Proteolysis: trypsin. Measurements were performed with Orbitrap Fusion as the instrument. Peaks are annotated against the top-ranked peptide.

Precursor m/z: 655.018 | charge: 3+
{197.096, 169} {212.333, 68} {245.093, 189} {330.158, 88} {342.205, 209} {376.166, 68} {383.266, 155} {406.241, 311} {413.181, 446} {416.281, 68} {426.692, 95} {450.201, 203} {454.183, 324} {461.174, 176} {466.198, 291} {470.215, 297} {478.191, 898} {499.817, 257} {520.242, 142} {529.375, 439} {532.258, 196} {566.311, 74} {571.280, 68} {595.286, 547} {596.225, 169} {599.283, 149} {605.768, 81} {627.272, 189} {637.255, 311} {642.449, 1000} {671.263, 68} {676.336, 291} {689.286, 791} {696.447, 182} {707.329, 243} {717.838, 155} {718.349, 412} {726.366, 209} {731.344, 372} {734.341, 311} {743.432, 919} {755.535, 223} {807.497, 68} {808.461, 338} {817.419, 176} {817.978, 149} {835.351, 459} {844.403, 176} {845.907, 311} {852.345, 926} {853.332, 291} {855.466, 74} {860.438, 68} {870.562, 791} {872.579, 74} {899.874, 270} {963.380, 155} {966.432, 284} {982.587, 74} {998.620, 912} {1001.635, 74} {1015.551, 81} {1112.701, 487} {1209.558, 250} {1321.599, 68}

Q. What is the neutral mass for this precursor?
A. 1962.032 Da; that is (m/z − 1.00728) times 3.

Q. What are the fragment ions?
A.
y4	416.281
y5	529.375
y6	642.449
y7	755.535
y8	870.562
y9	998.620
y9^2	499.817
y13^2	743.432
b5	478.191
b7	689.286
b8	852.345
b12	1321.599
y14-17^2	808.461
internal ILGV	383.266
internal YIQD	520.242

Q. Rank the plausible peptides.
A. SGADFPNYIQDLIILGVK, firm, 99%